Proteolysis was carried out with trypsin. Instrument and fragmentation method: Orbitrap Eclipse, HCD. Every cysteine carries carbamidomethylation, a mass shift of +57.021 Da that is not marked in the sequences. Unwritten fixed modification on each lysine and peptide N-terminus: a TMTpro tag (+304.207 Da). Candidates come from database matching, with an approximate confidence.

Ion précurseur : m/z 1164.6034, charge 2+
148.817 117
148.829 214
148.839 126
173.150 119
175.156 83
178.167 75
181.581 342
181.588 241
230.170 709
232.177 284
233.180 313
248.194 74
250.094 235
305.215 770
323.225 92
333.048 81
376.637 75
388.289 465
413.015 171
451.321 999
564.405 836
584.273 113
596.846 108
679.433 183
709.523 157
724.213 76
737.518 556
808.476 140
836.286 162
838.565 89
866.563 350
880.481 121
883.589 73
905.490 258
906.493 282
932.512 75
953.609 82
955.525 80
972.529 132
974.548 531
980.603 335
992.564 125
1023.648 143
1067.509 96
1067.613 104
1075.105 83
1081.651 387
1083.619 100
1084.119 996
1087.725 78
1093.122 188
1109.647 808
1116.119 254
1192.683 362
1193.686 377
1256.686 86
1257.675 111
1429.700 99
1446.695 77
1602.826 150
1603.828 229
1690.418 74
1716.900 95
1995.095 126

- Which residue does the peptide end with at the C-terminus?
  Lysine, symbol K.

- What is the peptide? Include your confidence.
  KENEM(ox)PS(ph)EDLK [very strong]

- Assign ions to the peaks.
  - 305.215: tag ion
- 451.321: y1
- 564.405: y2
- 679.433: y3
- 709.523: a1
- 737.518: b1
- 808.476: y4
- 838.565: a2
- 866.563: b2
- 974.548: y6-H3PO4
- 980.603: b3
- 1081.651: a4
- 1109.647: b4
- 1192.683: b5-CH4SO
- 1193.686: b5-CH4SO 13C
- 1256.686: b5

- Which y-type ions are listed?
  y1, y2, y3 and y4.

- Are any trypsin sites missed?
  1, after K1.